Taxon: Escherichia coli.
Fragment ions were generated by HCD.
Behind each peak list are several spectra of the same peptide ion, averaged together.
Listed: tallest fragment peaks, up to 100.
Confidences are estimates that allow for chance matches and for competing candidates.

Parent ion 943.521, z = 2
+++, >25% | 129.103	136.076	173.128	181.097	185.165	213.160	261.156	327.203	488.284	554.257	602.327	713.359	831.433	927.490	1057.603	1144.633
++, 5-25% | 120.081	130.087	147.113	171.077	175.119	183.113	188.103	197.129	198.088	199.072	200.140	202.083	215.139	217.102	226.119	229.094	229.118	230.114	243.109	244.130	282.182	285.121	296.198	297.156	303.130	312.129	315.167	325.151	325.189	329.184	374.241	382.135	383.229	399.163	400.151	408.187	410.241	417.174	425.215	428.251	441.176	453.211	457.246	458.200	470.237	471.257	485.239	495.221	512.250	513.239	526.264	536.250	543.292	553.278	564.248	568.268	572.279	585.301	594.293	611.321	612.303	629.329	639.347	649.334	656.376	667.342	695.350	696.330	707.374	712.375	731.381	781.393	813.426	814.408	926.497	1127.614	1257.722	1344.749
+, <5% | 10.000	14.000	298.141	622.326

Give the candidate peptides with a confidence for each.
VINTNSLSLITQNNINK, 0.99

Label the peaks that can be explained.
y1-H2O (129.103), y1-NH3 (130.087), y1 (147.113), a2 (185.165), int IT-H2O (197.129), int NS (202.083), b2 (213.160), int IT (215.139), int NN (229.094), int TQ (230.114), int QN (243.109), y2-NH3 (244.130), y2 (261.156), int TNS-H2O (285.121), int NSL-H2O (297.156), int TNS (303.130), int NSL (315.167), b3 (327.203), int INT (329.184), y3 (374.241), b4-H2O (410.241), int NTNS (417.174), b4 (428.251), int ITQN (457.246), int TQNN (458.200), int QNNI (470.237), y4-NH3 (471.257), y4 (488.284), y5-NH3 (585.301), y5 (602.327), b6-H2O (611.321), b6-NH3 (612.303), b6 (629.329), y6-NH3 (713.359), y7-H2O (813.426), y7-NH3 (814.408), y7 (831.433), y8-NH3 (927.490), y9 (1057.603), y10-NH3 (1127.614), y10 (1144.633), y11 (1257.722), y12 (1344.749)

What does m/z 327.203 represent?
It is b3 at m/z 327.203: the first 3 residues (VIN), charge 1+.

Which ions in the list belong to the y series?
y1, y2, y3, y4, y5, y7, y9, y10, y11 and y12.

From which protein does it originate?
Flagellin (fliC, P04949), residues 4 to 20.

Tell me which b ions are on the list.
b2, b3, b4 and b6.